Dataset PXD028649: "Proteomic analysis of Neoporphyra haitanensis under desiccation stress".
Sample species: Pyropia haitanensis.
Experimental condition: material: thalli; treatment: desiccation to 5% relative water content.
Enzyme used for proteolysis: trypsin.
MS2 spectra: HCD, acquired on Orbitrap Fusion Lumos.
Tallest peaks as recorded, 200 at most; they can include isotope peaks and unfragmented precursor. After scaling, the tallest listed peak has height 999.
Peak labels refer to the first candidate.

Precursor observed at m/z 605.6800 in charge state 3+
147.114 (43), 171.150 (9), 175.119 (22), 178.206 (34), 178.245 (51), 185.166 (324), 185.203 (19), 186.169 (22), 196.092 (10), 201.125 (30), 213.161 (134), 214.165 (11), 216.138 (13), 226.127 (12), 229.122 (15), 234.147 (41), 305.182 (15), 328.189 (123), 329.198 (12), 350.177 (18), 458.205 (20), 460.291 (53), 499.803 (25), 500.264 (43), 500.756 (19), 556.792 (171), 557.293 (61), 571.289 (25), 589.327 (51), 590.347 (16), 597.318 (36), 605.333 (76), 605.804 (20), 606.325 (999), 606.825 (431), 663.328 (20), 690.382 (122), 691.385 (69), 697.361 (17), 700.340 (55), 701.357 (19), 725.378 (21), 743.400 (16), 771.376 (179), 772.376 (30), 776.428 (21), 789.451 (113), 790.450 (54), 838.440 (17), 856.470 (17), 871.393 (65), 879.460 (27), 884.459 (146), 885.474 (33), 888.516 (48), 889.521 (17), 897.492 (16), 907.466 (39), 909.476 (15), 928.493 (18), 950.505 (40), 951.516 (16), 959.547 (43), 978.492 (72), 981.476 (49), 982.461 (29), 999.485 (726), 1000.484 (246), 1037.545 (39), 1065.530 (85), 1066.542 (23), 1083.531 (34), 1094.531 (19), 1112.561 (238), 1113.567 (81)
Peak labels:
mz,ion
175.119,y1 +R
460.291,y4 +ATL
589.327,y5 +E
690.382,y6 +T
789.451,y7 +V
888.516,y8 +V
959.547,y9 +A
213.161,b2 +VI
743.400,b8
856.470,b9 +L
725.378,b8-H2O
185.166,a2
186.169,a2 iso1
214.165,b2 iso1
691.385,y6 iso1
790.450,y7 iso1
889.521,y8 iso1
First choice: VIVGSEGTLAVVTEATLR [very high]
PTMs: none
Molecular formula: C79H139N21O27
Error: +1.8 ppm
Share of listed intensity explained: 19%
Backbone bonds with an ion: 9 of 17
Protein: Uncharacterized protein (I4F81_003334, A0ACC3BRW8)
Position in protein: 809-826
Neutral mass: 1814.018 Da